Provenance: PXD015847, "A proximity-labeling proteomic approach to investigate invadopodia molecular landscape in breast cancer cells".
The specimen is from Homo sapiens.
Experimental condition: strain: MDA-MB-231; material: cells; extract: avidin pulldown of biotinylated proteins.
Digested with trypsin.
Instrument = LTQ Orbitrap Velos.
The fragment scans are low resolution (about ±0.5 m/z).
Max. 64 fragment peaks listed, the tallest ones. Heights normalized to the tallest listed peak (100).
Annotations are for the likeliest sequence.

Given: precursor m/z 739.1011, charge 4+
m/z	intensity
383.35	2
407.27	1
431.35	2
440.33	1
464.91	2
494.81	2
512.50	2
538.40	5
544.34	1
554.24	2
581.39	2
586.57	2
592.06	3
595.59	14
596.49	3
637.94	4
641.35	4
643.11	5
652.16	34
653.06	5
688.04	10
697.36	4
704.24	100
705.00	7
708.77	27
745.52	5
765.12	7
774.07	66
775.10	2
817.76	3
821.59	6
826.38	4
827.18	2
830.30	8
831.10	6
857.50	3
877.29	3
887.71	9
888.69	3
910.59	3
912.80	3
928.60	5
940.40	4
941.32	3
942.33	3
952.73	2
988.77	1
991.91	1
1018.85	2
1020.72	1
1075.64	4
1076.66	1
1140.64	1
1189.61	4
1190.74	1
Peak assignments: b8 (928.60); b8++ (464.91); b10 (1189.61); b10++ (595.59); b11++ (652.16); b16++ (887.71); b8-H2O (910.59); b10 isotope (1190.74)
Proposed peptide: RLLEDGEDFNLGDALDSSNSM(cam)QTIQK
Conf.: 0.30